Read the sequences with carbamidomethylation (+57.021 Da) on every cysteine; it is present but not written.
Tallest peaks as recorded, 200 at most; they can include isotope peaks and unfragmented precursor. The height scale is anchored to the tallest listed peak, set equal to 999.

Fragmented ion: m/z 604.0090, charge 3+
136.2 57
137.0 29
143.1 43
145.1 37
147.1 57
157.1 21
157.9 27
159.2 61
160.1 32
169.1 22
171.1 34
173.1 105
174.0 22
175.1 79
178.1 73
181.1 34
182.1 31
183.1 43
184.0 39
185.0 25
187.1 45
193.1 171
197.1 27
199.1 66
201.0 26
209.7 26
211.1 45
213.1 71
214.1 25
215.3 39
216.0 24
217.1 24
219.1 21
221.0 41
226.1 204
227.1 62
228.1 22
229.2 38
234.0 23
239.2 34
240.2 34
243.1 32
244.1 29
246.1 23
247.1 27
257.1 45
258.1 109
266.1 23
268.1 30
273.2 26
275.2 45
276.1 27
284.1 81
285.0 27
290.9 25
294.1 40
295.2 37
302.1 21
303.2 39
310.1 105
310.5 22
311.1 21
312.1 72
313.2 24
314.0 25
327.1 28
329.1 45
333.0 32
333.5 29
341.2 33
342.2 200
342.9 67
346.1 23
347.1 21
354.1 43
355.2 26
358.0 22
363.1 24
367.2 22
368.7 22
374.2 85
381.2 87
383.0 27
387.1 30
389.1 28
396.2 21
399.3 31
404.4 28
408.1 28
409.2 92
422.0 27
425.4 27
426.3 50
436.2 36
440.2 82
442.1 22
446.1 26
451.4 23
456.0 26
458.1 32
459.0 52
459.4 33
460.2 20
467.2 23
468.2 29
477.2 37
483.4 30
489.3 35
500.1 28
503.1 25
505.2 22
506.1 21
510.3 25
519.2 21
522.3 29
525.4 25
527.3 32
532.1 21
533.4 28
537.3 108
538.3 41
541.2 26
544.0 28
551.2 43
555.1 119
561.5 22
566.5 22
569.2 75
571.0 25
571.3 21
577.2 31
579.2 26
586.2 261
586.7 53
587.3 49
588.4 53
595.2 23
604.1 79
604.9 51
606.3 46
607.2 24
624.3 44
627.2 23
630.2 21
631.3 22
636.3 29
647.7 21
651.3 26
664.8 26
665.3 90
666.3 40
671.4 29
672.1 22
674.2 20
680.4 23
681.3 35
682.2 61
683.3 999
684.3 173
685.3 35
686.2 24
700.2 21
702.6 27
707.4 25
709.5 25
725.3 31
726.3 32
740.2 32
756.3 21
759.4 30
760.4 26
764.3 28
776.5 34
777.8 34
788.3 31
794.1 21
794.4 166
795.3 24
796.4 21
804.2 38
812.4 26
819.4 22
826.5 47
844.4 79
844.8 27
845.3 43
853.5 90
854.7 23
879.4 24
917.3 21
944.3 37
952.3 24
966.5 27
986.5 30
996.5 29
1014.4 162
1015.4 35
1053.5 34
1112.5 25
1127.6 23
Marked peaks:
y3	374.2
y4	489.3
y5	586.2
y6	683.3
y6²⁺	342.2
y8	853.5
y9	966.5
b2	221.0
b8	844.4
b10	1014.4
b11	1127.6
y2-NH3	258.1
y6-H2O	665.3
a2	193.1
y6 M+1	684.3
b10 M+1	1015.4
Ranked matches:
1. GYPKPLTSLGLPPDVQK (very strong)
Mods: none
Formula: C84H136N20O24
Calculated mass: 1809.0036 Da
Matched intensity: 28%

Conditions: Proteins were proteolysed with trypsin. Fragmentation technique: HCD. Fragment m/z values are accurate only to about 0.5.